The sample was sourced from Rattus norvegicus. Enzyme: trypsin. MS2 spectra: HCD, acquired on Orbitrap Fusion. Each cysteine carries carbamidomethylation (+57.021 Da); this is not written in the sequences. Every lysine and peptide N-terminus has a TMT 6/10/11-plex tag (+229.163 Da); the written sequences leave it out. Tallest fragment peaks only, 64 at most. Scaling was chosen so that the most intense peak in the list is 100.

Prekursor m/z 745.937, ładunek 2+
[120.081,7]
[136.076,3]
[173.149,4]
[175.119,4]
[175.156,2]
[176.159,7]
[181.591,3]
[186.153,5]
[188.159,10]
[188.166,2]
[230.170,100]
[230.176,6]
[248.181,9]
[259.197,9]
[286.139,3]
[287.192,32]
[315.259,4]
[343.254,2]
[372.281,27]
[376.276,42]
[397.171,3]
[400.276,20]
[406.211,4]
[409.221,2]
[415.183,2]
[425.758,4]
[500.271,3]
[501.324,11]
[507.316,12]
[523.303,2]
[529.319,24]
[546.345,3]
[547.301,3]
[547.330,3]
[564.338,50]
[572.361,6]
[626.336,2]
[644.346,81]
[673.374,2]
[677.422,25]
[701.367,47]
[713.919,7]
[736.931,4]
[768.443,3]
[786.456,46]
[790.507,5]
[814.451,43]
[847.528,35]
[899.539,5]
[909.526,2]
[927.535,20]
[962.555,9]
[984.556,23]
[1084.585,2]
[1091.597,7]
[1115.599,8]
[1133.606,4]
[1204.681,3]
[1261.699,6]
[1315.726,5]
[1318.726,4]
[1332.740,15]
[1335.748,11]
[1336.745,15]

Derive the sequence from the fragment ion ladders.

Given a precursor m/z of 745.937 and a charge of 2+, the neutral mass equals 1489.859 Da.

The y ladder begins at 19.018 (water plus a proton) and is read from the C-terminus:
y1 376.276: +357.258 = K(+229.16)
y2 507.316: +131.040 = M
y3 564.338: +57.022 = G
y4 677.422: +113.084 = L/I
y5 790.507: +113.085 = L/I
y6 847.528: +57.021 = G
y7 962.555: +115.027 = D
y8 1091.597: +129.042 = E
y9 1204.681: +113.084 = L/I
Delta (MH+ - last y): 286.19 = G with the terminal +229.16

Reading the b ions from the N-terminus, with a proton (1.007) as the start:
b1 287.192: +286.185 = G with the terminal +229.16
b2 400.276: +113.084 = L/I
b3 529.319: +129.043 = E
b4 644.346: +115.027 = D
b5 701.367: +57.021 = G
b6 814.451: +113.084 = L/I
b7 927.535: +113.084 = L/I
b8 984.556: +57.021 = G
b9 1115.599: +131.043 = M
Whole peptide (MH+, less water) minus the last b ion: 357.26 = K(+229.16)

Peptide match GLEDGLLGMK; calc. mass 1489.858 Da. Caveat: nothing in these steps tells L from I.

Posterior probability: 0.99
Labelled peaks: 230.17 (tag ion), 259.20 (a1), 286.14 (DGL internal), 287.19 (b1), 372.28 (a2), 376.28 (y1), 400.28 (b2), 415.18 (LEDG internal), 501.32 (a3), 507.32 (y2), 529.32 (b3), 564.34 (y3), 626.34 (b4-H2O), 644.35 (b4), 673.37 (a5), 677.42 (y4), 701.37 (b5), 736.93 (parent-H2O(2+)), 786.46 (a6), 790.51 (y5), 814.45 (b6), 847.53 (y6), 899.54 (a7), 909.53 (b7-H2O), 927.54 (b7), 962.56 (y7), 984.56 (b8), 1091.60 (y8), 1115.60 (b9), 1204.68 (y9)